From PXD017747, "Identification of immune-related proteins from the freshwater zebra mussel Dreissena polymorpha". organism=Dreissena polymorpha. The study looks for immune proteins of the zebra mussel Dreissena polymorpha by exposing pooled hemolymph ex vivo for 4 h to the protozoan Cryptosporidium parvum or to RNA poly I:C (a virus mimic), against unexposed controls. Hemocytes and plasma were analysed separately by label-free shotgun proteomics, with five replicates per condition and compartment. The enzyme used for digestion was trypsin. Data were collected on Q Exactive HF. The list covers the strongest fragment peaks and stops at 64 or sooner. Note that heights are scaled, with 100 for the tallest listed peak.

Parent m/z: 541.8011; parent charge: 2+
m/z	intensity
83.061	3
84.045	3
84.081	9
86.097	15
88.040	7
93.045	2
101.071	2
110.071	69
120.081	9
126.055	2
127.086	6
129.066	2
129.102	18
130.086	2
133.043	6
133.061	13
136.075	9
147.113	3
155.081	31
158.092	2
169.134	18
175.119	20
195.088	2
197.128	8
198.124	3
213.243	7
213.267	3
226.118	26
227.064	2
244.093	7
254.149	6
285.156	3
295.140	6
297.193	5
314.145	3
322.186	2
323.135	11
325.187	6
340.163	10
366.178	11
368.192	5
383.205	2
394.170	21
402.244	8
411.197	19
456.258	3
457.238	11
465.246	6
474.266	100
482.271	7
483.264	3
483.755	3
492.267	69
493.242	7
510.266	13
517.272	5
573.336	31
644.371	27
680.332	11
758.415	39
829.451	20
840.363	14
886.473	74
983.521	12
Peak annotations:
ion	m/z
y1 +R	175.119
y4 +PTT	474.266
y5 +V	573.336
y6 +A	644.371
y7 +N	758.415
y8 +A	829.451
y9 +G	886.473
y10 +P	983.521
y10^2	492.267
b2 +VP	197.128
b3 +G	254.149
b4 +A	325.187
b6 +NA	510.266
y1-17	158.092
y4-18	456.258
y4-17	457.238
y10-18^2	483.264
y10-17^2	483.755
b6-17	493.242
a2	169.134
a4	297.193
a6	482.271
internal-GA-28	101.071
internal-PG-28	127.086
internal-GA	129.066
internal-PG	155.081
internal-PGA	226.118
internal-NAV	285.156
internal-GANA	314.145
internal-PGAN	340.163
internal-PGANA	411.197
Best candidate: VPGANAVPTTR
Conf.: 99%
Modifications: none
Elemental formula: C46H79N15O15
Calculated mass: 1081.5880 Da
Mass error: -0.3 ppm
Intensity explained: 67%
Bond coverage: 8 of 10
From protein: Uncharacterized protein (DPMN_108715, A0A9D4K9F4)
Peptide ends: one end was not made by the enzyme
Residues the ladder does not order: P8-T10